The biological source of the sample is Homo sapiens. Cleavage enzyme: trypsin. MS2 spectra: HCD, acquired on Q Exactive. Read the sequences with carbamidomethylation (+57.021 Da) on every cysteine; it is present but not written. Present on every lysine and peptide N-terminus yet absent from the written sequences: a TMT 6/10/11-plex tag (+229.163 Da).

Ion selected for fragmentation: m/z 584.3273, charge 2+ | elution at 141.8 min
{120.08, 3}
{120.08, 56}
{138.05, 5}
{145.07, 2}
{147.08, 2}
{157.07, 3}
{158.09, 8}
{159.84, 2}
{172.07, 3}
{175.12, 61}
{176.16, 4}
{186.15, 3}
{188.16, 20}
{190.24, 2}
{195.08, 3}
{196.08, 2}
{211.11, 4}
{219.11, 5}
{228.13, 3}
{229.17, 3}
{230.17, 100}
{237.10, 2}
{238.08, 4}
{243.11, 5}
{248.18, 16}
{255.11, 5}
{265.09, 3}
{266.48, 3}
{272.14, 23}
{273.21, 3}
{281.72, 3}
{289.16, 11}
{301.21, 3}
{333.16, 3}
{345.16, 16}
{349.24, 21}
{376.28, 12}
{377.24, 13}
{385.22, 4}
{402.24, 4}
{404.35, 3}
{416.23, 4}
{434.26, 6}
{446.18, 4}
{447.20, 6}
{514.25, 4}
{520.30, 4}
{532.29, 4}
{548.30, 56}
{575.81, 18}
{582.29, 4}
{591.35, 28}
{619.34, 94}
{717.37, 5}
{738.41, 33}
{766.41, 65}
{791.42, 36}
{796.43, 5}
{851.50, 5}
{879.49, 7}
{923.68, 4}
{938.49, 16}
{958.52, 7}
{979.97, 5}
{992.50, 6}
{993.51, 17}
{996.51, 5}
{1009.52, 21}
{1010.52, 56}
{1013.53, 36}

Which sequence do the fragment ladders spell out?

A precursor at m/z 584.3273 with charge 2+ means a neutral mass of 1166.640 Da.

Reading the y ions from the C-terminus, with water plus a proton (19.018) as the start:
y1 175.12: +156.10 = R
y2 289.16: +114.04 = N
y3 402.24: +113.08 = L/I
y ion 791.42: +389.18 = an unassigned stretch
Remaining mass between the last y ion and MH+: 376.23 = F with the terminal +229.16

b series, reading in from the N-terminus, initial value a proton (1.007):
b1 377.24: +376.23 = F with the terminal +229.16
b2 434.26: +57.02 = G
b3 548.30: +114.04 = N
b4 619.34: +71.04 = A
b5 766.41: +147.07 = F
b6 879.49: +113.08 = L/I
MH+ - H2O - last b ion: 270.15 = perhaps N + R (order unknown)

Answer: the peptide is FGNAFLNR, with calculated mass 1166.640 Da. The ladders do not distinguish L from I.

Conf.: 99%
Peak annotations:
175.12  y1
289.16  y2
402.24  y3
791.42  y7
377.24  b1
434.26  b2
548.30  b3
619.34  b4
766.41  b5
879.49  b6
158.09  y1-NH3
272.14  y2-NH3
385.22  y3-NH3
532.29  y4-NH3
717.37  y6-NH3
349.24  a1
520.30  a3
591.35  a4
738.41  a5
851.50  a6
575.81  parent-NH3^2
172.07  int. GN
219.11  int. AF
228.13  int. LN
243.11  int. GNA
333.16  int. NAF
120.08  imm(F)
230.17  tag ion